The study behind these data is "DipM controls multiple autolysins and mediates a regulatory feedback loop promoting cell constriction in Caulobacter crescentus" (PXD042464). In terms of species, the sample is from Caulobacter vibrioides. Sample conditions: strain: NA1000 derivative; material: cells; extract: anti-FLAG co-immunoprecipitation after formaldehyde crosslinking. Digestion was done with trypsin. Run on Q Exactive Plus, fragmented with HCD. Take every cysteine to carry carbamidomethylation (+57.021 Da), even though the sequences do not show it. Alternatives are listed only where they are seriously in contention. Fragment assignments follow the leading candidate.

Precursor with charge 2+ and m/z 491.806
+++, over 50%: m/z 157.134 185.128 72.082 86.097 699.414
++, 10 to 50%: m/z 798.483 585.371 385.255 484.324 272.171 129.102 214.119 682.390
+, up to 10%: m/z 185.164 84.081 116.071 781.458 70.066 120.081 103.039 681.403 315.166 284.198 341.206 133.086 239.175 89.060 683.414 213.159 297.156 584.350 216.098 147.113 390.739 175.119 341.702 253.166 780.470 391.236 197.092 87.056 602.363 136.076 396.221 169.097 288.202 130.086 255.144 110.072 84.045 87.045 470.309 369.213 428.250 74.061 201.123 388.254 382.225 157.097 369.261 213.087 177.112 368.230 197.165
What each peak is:
ion	m/z
a2	157.134
b2	185.128
imm V	72.082
imm L/I	86.097
y6	699.414
y7	798.483
y5	585.371
y3	385.255
y4	484.324
y2	272.171
internal-VN	214.119
y6-NH3	682.390
internal-LV-CO	185.164
y1	116.071
y7-NH3	781.458
imm P	70.066
y6-H2O	681.403
internal-VNT	315.166
b3	284.198
y6-H2O²⁺	341.206
internal-LV	213.159
internal-VNT-H2O	297.156
internal-NT	216.098
y7-H2O²⁺	390.739
y7-H2O	780.470
y7-NH3²⁺	391.236
imm N	87.056
y2-NH3	255.144
internal-TVIR	470.309
internal-LVNT	428.250
imm T	74.061
internal-TV	201.123
internal-VIR	369.261
y3-NH3	368.230
Candidate peptides: {"ALVNTVIRP": "99%"}
Modified residues: none; Formula: C44H79N13O12; Explained intensity: 85%; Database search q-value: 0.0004; Protein: Lysophospholipase L2 (CCNA_01808, A0A0H3C897); Position in protein: 139-147